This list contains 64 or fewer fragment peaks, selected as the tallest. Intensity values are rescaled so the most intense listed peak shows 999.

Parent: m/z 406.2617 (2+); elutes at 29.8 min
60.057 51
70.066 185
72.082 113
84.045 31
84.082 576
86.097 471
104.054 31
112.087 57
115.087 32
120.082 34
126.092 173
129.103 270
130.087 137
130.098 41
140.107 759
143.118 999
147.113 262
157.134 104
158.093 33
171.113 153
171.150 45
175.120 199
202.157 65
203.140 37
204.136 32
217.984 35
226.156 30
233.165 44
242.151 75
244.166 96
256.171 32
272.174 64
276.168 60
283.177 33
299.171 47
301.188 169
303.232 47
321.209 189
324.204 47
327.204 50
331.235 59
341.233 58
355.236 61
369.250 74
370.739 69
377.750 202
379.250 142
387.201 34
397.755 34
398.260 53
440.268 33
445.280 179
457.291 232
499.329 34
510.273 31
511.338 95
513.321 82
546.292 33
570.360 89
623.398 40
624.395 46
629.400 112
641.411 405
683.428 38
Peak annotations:
mz,ion
147.113,y1
204.136,y2
301.188,y3
457.291,y4
641.411,y5
321.209,y5²⁺
377.750,y6²⁺
171.113,b2
355.236,b3
511.338,b4
256.171,b4²⁺
129.103,y1-H2O
130.087,y1-NH3
283.177,y3-H2O
440.268,y4-NH3
324.204,b6-H2O²⁺
143.118,a2
397.755,precursor-NH3²⁺
341.233,internal K[+56.0262]R
70.066,imm. P
84.082,imm. K-NH3
86.097,imm. L/I
112.087,imm. R-NH3
Ranking:
#1 GLK[+56.0262]RPGK: 90%
Molecular formula: C36H66N12O9
Monoisotopic mass: 810.5076 Da
Matched intensity: 58%
Bonds covered: 6 of 6
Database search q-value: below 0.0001
Protein: Probable rRNA-processing protein EBP2 (EBNA1BP2, Q99848)
Residues: 280-286
Stretches of unproven order: none

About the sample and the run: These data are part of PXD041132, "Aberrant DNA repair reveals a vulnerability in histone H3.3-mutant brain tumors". The sample was prepared from Homo sapiens. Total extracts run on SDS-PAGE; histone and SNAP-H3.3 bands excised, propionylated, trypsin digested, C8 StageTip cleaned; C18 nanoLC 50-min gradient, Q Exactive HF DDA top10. The sample: strain: U2OS; material: cells (histone gel bands from total extract). Protease: trypsin. Instrument used: Q Exactive HF. Fragmentation used: HCD.